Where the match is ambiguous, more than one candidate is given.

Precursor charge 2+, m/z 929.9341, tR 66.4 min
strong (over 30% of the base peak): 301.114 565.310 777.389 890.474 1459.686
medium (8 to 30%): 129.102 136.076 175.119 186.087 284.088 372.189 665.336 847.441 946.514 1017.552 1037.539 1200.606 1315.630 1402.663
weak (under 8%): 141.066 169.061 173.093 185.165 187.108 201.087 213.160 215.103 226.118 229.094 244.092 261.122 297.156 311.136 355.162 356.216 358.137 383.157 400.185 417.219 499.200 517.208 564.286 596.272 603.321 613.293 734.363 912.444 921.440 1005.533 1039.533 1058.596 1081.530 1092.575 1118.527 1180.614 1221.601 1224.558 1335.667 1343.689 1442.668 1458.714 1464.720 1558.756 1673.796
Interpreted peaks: y1 +R = 175.119 | y5 = 565.310 | y7 +PD = 777.389 | y8 +L = 890.474 | y9 +F = 1037.539 | y10 +Y = 1200.606 | y11 +D = 1315.630 | y12 +S = 1402.663 | y13 +G = 1459.686 | y14 +V = 1558.756 | y15 +D = 1673.796 | b2 +GQ = 186.087 | b3 +D = 301.114 | b4 +V = 400.185 | y13-NH3 = 1442.668 | b2-NH3 = 169.061 | b3-NH3 = 284.088 | b4-NH3 = 383.157 | a4 = 372.189 | internal DV-CO = 187.108 | internal DV = 215.103 | internal QD = 244.092 | immonium Y = 136.076
First choice: GQDVGSDYFLPDGSFVR
Confidence in the match: 99%
Close rivals: none found
Chemical formula: C83H119N21O28; Error: +0.2 ppm; Cleavages seen: 11 of 16; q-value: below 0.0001; Residues whose order the peaks leave open: G1-Q2, P11-D12, G13-V16

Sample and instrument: The analysed material came from Maribacter sp. MAR_2009_72. Cells pelleted, bead-beating lysis, short SDS-PAGE run, in-gel trypsin digestion, C18 desalting; EASY-nLC 1200 with self-packed C18 column, 85 min gradient, Q Exactive HF data-dependent top 15 acquisition, label-free quantification. Recorded for this sample: strain: MAR_2009_72 (DSM 29384); material: cells; medium: HaHa_100V with 0.3 g/L casamino acids; treatment: galactose; dose: 2 g/L; time: harvest at OD600 0.25. The digest was prepared with trypsin. Mass spectrometer Q Exactive HF, fragmentation HCD.